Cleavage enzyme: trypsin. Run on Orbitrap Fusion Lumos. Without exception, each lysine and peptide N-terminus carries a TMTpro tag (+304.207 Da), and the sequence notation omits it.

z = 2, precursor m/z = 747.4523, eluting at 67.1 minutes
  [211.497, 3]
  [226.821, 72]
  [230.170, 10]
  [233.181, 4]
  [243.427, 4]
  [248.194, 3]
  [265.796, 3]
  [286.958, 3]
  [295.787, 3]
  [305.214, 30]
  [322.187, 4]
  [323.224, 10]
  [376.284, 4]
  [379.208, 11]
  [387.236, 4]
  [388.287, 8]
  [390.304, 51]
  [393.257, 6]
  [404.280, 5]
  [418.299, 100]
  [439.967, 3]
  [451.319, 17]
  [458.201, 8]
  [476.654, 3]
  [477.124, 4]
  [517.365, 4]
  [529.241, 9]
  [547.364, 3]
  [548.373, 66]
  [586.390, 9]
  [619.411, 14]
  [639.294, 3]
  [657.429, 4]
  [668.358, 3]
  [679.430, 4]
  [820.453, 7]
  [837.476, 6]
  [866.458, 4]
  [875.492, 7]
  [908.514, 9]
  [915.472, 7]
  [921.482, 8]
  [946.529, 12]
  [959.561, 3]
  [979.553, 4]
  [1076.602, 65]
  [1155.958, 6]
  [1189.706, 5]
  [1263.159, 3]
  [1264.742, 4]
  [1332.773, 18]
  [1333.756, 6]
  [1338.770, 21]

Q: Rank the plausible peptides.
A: IPAAW[+31.9898]APK (confidence 0.90)

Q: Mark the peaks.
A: intact tag (305.214); a1 (390.304); b1 (418.299); y1 (451.319); int. PAAW[+31.9898] (458.201); int. PAAW[+31.9898]A (529.241); y2 (548.373); b3 (586.390); y3 (619.411); b4 (657.429); y4-NH3 (820.453); y4 (837.476); b5 (875.492); y5 (908.514); b6 (946.529); y6 (979.553); y7 (1076.602)

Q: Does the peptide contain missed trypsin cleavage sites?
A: Count: 0.

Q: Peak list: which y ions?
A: y1, y2, y3, y4, y5, y6 and y7.

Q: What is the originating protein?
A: Putative DNA-binding protein HU-beta (Bd3382, Q6MI01), residues 71 to 78.